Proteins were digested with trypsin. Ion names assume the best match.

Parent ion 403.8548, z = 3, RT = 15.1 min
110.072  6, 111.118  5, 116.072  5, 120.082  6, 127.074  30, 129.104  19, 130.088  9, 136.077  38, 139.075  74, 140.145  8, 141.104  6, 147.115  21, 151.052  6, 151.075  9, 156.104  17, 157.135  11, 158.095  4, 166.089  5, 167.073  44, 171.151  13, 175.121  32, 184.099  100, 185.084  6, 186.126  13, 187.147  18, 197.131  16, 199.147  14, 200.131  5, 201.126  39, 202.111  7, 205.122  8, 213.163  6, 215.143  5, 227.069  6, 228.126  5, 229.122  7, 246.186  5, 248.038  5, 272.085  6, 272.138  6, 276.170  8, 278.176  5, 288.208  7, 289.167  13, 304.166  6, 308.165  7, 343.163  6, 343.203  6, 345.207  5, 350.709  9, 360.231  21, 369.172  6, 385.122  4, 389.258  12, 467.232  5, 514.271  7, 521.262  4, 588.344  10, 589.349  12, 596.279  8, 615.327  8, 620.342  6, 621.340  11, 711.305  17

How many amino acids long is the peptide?
Its length is 11 residues.

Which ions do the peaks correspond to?
175.12  y1
304.17  y2
467.23  y3
596.28  y4
201.13  b2
158.10  y1-17
136.08  immonium Y

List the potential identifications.
TVNGNGAEYER [98%]

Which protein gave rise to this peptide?
Uncharacterized protein, isoform D (Dmel\CG18304, M9PCE3), residues 1224 to 1234.